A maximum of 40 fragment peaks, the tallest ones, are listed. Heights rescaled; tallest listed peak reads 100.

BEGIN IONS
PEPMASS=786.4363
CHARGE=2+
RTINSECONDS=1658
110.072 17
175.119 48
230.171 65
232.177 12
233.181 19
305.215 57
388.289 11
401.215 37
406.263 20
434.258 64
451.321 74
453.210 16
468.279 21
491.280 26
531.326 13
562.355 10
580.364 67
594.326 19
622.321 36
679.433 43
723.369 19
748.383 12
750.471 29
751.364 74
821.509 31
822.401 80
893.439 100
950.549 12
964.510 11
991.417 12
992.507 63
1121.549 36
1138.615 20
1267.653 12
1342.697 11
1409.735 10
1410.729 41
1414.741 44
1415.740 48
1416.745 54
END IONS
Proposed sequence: [TMTpro]-EGMEAAVEK[TMTpro]
Posterior probability: 99%
Modifications: a TMTpro tag on the N-terminus and a TMTpro tag on K9
Calculated monoisotopic mass: 1570.8522 Da
Error: +3.7 ppm
Explained intensity: 64%
Backbone bonds with an ion: 8 of 8
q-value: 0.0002
From protein: 5'-3' exoribonuclease 2 (Xrn2, Q9DBR1)
Protein positions: 124-132
Observed mass: 1570.858 Da
Order taken from the database: none
Annotated peaks:
cleaved tag: 305.215
a1: 406.263
b1: 434.258
y1: 451.321
b2: 491.280
y2-H2O: 562.355
y2: 580.364
a3: 594.326
b3: 622.321
y3: 679.433
a4: 723.369
y4: 750.471
b4: 751.364
y5: 821.509
b5: 822.401
b6: 893.439
y6: 950.549
a7: 964.510
b7: 992.507
b8: 1121.549
y8: 1138.615

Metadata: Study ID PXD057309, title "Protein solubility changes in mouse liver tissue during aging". The sample derives from Mus musculus. Conditions of this sample: run type: fraction series; material: liver; fraction: 22. Peptides were produced with trypsin as the protease. Spectra from Orbitrap Exploris 480, fragmentation method HCD.